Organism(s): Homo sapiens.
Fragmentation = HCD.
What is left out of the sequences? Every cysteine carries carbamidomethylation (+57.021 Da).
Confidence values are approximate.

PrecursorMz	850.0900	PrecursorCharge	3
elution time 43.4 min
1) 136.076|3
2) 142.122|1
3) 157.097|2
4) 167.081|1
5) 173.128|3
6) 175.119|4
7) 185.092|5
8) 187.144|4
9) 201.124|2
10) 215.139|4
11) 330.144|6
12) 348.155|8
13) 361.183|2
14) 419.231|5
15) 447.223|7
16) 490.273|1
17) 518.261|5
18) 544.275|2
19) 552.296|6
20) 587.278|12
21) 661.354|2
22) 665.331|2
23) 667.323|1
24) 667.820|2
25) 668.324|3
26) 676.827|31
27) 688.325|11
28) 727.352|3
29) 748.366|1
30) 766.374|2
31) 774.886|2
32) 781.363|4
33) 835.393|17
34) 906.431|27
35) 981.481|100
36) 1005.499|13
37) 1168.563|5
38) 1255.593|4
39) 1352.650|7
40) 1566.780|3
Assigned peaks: y1 175.119; y3 361.183; y5 587.278; y6 688.325; y7 835.393; y8 906.431; y9 1005.499; y10 1168.563; y11 1255.593; y12 1352.650; y12(2+) 676.827; y13(2+) 727.352; y14 1566.780; y12-H2O(2+) 667.820; y14-H2O(2+) 774.886; internal PS-CO 157.097; internal PS-H2O 167.081; internal PS 185.092; internal IT-CO 187.144; internal IT 215.139; internal PSY-H2O 330.144; internal PSY 348.155; internal VAFT 419.231; internal PSYV 447.223; internal PSYVA 518.261; internal PSYVAF 665.331; imm(Y) 136.076; y12-H2O(2+) isotope 668.324
Peptide: IIANDQGNRITPSYVAFTPEGER
Match confidence: 90%
PTMs: none | Formula: C111H174N32O37 | Precursor error: -9.3 ppm | Bond coverage: 12 of 22 | From protein: Endoplasmic reticulum chaperone BiP (HSPA5, P11021) | Species: Homo sapiens | Observed mass: 2547.248 Da